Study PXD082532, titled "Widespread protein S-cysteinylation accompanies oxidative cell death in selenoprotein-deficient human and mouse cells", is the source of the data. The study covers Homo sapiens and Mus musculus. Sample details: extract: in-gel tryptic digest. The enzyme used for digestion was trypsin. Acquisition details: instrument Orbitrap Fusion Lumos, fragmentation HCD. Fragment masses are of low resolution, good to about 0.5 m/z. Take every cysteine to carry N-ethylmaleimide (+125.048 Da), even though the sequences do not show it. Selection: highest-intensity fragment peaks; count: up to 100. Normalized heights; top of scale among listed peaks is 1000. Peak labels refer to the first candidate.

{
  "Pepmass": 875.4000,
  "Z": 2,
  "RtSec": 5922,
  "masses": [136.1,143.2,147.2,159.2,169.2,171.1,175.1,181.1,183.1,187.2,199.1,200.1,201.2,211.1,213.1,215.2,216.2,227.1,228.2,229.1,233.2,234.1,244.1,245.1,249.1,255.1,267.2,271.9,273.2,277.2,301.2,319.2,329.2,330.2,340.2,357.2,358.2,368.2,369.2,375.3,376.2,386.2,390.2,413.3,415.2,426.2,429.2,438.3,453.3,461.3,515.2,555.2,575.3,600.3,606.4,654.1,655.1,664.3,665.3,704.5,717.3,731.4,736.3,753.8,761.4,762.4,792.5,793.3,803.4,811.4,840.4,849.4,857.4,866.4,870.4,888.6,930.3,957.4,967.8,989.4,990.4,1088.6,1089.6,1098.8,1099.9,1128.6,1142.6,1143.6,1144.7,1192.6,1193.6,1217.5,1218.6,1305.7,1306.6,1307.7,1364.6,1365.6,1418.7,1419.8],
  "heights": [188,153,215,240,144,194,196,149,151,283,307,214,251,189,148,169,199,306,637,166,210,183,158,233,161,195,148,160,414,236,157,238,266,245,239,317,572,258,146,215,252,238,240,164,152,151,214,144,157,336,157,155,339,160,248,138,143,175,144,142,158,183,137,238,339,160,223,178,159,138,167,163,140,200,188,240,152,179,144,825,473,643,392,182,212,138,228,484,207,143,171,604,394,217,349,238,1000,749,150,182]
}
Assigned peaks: y1 = 147.2, b3 = 216.2, y2-H2O = 244.1, y2-NH3 or a4 = 245.1, b4-H2O = 255.1, b4 = 273.2, y3-H2O = 301.2, y3 = 319.2, a5 = 358.2, b5-H2O = 368.2, b5 = 386.2, y4 = 390.2, y5 = 461.3, b6-H2O = 515.2, y6 = 575.3, y7 or b8 = 761.4, parent-H2O++ = 866.4, y8 = 989.4, y8 M+1 = 990.4, y9 = 1088.6, y9 M+1 = 1089.6, y10 = 1217.5, y10 M+1 = 1218.6, y11 = 1364.6, y11 M+1 = 1365.6
Match: GTGGIFEVCWNAAGDK (almost certain, 99%)
Mods: only the fixed ones
Theoretical neutral mass: 1748.7828 Da
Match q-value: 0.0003
Observed mass: 1748.785 Da